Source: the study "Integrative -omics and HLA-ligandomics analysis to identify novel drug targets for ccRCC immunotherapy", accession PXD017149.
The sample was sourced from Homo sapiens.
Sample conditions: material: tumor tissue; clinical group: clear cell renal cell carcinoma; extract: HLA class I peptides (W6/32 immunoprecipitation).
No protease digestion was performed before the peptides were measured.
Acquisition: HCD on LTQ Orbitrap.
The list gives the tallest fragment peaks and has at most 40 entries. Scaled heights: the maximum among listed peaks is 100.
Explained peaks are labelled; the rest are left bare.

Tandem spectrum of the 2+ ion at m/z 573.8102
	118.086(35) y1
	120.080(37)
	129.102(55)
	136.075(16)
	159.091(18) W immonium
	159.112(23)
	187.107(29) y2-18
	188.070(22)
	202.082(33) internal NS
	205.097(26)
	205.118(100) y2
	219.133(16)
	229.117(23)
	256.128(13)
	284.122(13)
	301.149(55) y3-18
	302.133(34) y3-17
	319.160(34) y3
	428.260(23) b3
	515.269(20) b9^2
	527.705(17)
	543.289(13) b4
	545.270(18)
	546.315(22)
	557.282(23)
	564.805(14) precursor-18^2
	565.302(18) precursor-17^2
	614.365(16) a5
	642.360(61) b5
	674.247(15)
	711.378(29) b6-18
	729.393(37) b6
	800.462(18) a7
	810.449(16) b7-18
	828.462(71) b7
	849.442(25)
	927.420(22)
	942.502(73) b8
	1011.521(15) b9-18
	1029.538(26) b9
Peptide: KIWDVSVNSV
Est. probability: 99%
PTMs: none | Chemical formula: C52H83N13O16 | Precursor error: -1.9 ppm | Cleavages seen: 7 of 9 | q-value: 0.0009 | Protein: WD repeat-containing protein 1 (WDR1, O75083) | Observed mass: 1145.606 Da | Order not fixed by the main ion series: K1-W3